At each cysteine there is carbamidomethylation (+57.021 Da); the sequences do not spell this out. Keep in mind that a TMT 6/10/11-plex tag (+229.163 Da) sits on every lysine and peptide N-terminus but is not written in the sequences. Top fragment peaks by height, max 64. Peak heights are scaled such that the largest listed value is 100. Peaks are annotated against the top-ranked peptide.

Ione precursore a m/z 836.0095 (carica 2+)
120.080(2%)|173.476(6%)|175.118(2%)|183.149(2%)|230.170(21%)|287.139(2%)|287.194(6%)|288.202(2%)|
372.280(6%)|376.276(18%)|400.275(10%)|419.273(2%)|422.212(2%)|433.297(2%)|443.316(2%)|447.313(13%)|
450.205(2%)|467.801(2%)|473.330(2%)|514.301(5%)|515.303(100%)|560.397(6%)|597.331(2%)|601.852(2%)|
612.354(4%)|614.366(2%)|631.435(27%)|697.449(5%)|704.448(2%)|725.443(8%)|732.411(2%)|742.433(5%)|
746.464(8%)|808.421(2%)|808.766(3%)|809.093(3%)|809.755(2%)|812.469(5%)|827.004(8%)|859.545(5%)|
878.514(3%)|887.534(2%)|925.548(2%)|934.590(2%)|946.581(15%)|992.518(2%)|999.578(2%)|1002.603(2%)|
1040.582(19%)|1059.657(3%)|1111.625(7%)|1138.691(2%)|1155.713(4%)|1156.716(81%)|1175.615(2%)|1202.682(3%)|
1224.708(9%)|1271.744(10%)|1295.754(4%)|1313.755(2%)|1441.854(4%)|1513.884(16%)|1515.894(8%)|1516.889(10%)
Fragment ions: 376.276 (y1 +K) | 447.313 (y2 +A) | 560.397 (y3 +L) | 631.435 (y4 +A) | 746.464 (y5 +D) | 859.545 (y6 +L) | 946.581 (y7 +S) | 1059.657 (y8 +I) | 1156.716 (y9 +P) | 1271.744 (y10 +D) | 287.194 (b1 +G) | 400.275 (b2 +I) | 515.303 (b3 +D) | 612.354 (b4 +P) | 725.443 (b5 +I) | 812.469 (b6 +S) | 925.548 (b7 +L) | 1040.582 (b8 +D) | 1111.625 (b9 +A) | 1224.708 (b10 +L) | 1295.754 (b11 +A) | 1138.691 (y9-H2O) | 372.280 (a2) | 697.449 (a5) | 827.004 (parent-H2O^2) | 230.170 (intact tag)
Peptide call: GIDPISLDALAK (prob. 0.99)
Elemental formula: C70[13C]8H133N15[15N]2O22
Monoisotopic mass: 1670.0020 Da
Bonds covered: 11 of 11
Protein match: Uncharacterized protein (CHLRE_09g397200v5, A0A2K3DD34)
Precursor neutral mass: 1670.004 Da
Residues the ladder does not order: none

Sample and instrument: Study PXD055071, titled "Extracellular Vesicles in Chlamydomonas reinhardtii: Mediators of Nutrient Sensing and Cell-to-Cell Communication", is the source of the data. Organism of origin: Chlamydomonas reinhardtii. Experimental condition: material: extracellular vesicles from culture medium. The enzyme used for digestion was trypsin. MS2 spectra: HCD, acquired on Orbitrap Fusion.